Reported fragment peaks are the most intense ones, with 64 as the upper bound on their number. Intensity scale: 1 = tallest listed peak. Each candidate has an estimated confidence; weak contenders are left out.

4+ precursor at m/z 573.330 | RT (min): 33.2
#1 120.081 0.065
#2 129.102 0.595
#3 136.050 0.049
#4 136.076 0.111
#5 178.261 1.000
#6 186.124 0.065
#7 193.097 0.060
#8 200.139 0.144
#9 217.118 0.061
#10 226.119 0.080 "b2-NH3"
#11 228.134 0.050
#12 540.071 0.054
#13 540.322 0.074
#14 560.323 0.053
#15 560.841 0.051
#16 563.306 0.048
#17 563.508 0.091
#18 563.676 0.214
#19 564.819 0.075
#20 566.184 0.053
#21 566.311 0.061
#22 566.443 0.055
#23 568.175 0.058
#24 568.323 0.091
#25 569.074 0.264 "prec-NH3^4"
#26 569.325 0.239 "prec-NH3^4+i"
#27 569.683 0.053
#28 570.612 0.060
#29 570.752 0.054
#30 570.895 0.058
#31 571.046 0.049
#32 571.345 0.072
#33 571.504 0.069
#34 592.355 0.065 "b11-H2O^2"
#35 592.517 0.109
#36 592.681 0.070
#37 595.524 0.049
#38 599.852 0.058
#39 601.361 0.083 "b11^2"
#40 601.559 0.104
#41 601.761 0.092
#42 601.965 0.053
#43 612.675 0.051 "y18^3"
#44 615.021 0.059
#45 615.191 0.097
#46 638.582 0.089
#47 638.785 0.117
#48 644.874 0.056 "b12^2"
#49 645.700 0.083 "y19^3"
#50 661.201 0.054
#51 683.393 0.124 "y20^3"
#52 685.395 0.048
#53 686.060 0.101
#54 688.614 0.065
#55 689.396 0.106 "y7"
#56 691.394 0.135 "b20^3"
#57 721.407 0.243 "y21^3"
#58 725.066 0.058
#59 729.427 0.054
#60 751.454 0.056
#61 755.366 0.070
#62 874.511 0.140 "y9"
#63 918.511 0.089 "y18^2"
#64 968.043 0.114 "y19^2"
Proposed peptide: KNIVTPRTPPPSQGKGRGLSLS
Assignment confidence: 90%
Next best: n/a
PTMs: none
Chemical formula: C99H172N32O30
Protein match: Myelin basic protein (MBP, P02686)
Species: Homo sapiens
Neutral mass: 2289.291 Da
Order not fixed by the main ion series: T5-P11, G14-K15, G16-S20, L21-S22

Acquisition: Material from Homo sapiens was analysed. Recorded for this sample: material: brain tumor tissue; clinical group: medulloblastoma; extract: HLA class II immunoprecipitation (Tü39 and L243). Was there a digestion step? No, the peptides were measured without protease treatment. Instrument: Orbitrap Fusion Lumos (fragmentation by HCD).